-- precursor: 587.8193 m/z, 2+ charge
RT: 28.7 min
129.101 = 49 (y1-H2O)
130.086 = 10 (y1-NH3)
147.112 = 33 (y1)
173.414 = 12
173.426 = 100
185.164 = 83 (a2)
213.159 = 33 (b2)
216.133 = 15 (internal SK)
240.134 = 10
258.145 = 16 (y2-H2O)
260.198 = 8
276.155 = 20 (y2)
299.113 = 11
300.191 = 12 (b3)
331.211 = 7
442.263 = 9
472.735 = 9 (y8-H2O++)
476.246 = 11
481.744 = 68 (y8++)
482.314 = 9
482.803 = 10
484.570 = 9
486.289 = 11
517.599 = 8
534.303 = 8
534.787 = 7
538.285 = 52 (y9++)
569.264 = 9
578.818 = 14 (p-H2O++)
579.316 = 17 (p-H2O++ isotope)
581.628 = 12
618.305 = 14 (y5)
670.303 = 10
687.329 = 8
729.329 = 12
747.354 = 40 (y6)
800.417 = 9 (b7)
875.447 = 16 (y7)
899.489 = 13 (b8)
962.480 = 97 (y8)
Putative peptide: VLSKEENVEK
Conf.: very high, 99%
Could also be: none
Modifications: none; Explained intensity: 69%; Residues the ladder does not order: E6-N7

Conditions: Conditions of this sample: material: cell lysate; treatment: vehicle (DMSO); time: 4 h. The digesting enzyme was trypsin. MS instrument: Orbitrap Fusion.